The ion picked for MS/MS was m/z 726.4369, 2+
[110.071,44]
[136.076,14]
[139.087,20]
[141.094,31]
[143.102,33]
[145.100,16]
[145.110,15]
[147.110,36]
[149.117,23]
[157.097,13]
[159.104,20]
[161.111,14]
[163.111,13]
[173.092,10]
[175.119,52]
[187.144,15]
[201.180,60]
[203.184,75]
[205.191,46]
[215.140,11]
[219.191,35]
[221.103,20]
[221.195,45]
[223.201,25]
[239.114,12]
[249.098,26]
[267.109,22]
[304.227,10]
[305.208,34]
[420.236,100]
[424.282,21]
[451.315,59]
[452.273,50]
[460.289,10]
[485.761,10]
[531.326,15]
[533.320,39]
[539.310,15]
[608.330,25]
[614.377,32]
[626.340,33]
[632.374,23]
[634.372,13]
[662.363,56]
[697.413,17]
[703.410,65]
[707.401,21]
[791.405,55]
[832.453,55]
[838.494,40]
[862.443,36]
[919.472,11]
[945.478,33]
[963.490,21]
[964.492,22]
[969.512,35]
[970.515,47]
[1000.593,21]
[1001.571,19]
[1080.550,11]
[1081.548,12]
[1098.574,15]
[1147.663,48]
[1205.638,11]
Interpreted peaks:
| m/z | ion |
|---|---|
| 136.08 | imm(Y) |
| 424.28 | a(1) |
| 451.32 | y(1) |
| 539.31 | b(2) |
| 608.33 | b(3)-H2O |
| 614.38 | y(2) |
| 626.34 | b(3) |
| 707.40 | b(4)-H2O |
| 838.49 | b(5) |
| 1000.59 | y(6) |
Candidate peptides:
  (+304.21)-FSSVLYK(+304.21)	0.50
  (+304.21)-FSSVIYK(+304.21)	0.50
These differ only by I and L, which have the same mass.
Observed mass: 1450.859 Da

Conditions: Sample species: Sus scrofa domesticus. Experimental condition: run type: fraction series; strain: Duroc x Landrace x Large White crossbred; material: longissimus dorsi skeletal muscle; multiplexed diets: control (1.31% lysine), lysine deficiency (0.83% lysine), lysine rescue, pooled reference; fraction: 8. The digest was prepared with trypsin. Which instrument and fragmentation? Orbitrap Fusion and HCD.